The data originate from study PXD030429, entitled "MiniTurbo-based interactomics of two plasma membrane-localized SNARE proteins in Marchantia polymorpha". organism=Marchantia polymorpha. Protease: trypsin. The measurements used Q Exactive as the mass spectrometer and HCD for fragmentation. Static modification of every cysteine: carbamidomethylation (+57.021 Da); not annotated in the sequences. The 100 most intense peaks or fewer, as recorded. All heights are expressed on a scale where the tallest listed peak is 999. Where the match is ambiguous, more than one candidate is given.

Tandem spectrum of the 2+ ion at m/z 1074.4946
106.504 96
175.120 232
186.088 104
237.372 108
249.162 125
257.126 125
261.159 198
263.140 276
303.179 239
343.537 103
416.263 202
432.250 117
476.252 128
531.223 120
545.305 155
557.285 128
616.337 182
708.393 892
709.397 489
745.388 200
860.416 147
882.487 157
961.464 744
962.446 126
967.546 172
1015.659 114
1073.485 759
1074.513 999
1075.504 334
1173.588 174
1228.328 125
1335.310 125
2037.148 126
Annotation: y(1) +R at 175.12 | y(2) +Q at 303.18 | y(3) +L at 416.26 | y(4) +E at 545.31 | y(5) +A at 616.34 | y(6) +E at 745.39 | y(7) +D at 860.42 | y(8) +T at 961.46 | b(6) at 531.22
Candidate peptides:
- (-17.03)-QFTGGGSQDNVITDEAELQR | 99%
Modifications: cyclisation to pyroglutamate on the N-terminus; Theoretical neutral mass: 2146.9767 Da; Mass error: -1.0 ppm; Matched intensity: 27%; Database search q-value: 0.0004